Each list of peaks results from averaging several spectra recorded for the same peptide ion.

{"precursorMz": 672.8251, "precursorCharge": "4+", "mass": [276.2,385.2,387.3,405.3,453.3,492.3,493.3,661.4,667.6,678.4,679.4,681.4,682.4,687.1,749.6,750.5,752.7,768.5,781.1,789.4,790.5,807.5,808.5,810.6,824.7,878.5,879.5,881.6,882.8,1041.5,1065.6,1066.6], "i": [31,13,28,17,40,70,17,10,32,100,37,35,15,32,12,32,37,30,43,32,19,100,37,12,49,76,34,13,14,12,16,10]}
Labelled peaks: [(276.2, "y2 +EK"), (405.3, "y3 +E"), (492.3, "y4 +S"), (678.4, "y5 +W"), (807.5, "y6 +E"), (878.5, "y7 +A"), (1041.5, "y8 +Y"), (453.3, "b4"), (681.4, "b6 +LD"), (768.5, "b7 +S"), (881.6, "b8 +I"), (667.6, "b12++"), (752.7, "b14++ +GI"), (781.1, "b15++ +G"), (824.7, "b16++ +S"), (387.3, "y3-H2O"), (661.4, "y5-NH3"), (1065.6, "b10-H2O"), (687.1, "b13-H2O++"), (493.3, "y4 M+1"), (679.4, "y5 M+1"), (682.4, "b6 M+1"), (808.5, "y6 M+1"), (879.5, "y7 M+1"), (1066.6, "b10-H2O M+1")]
Peptide matches:
1. HTDVLDSITTHLGIGSYAEWSEEK, firm, 99%
Mods: none; Elemental formula: C118H178N30O42; Share of listed intensity explained: 87%; Order taken from the database: H1-V4, L5-D6, T9-L12, G13-I14, E23-K24

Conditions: The biological source of the sample is Zea mays. Fragmentation was done with HCD. MS2 resolution: low (0.5 m/z tolerance).